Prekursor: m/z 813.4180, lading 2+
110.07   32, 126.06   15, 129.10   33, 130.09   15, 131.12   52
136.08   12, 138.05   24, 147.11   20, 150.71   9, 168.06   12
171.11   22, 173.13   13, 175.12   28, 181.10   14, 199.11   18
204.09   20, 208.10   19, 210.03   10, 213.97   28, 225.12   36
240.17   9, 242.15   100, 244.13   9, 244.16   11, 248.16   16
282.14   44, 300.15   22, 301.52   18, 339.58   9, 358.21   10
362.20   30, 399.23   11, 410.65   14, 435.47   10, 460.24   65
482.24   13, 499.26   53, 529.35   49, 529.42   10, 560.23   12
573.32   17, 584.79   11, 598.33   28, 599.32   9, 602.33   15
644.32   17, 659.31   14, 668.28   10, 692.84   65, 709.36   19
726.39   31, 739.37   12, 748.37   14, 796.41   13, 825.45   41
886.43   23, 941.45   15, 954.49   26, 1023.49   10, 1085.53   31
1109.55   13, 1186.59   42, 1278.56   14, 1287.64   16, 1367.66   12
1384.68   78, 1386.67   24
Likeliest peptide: IQPTTMEVQVHNTK
ID confidence: 99%
Close rivals: none found
Mods: none
Chemical formula: C69H116N20O23S
Mass error: -1.7 ppm
Backbone bonds with an ion: 12 of 13
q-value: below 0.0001
Order not shown by the fragments: I1-Q2
Peak assignments:
110.07  immonium H
129.10  y1-H2O
130.09  y1-NH3
147.11  y1
171.11  int. PT-CO
181.10  int. PT-H2O
199.11  int. PT
225.12  b2-NH3
242.15  b2
248.16  y2
282.14  int. PTT-H2O
300.15  int. PTT
362.20  y3
482.24  y4-NH3
499.26  y4
560.23  int. PTTME
584.79  y10-H2O²⁺
598.33  y5
644.32  y11²⁺
692.84  y12²⁺
709.36  y6-NH3
726.39  y6
748.37  y13-NH3²⁺
825.45  y7
954.49  y8
1085.53  y9
1109.55  b10-H2O
1186.59  y10
1287.64  y11
1367.66  y12-NH3
1384.68  y12

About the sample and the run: Biological source: Dreissena rostriformis bugensis. Protein digestion was performed with trypsin. The measurements were made on Q Exactive HF-X.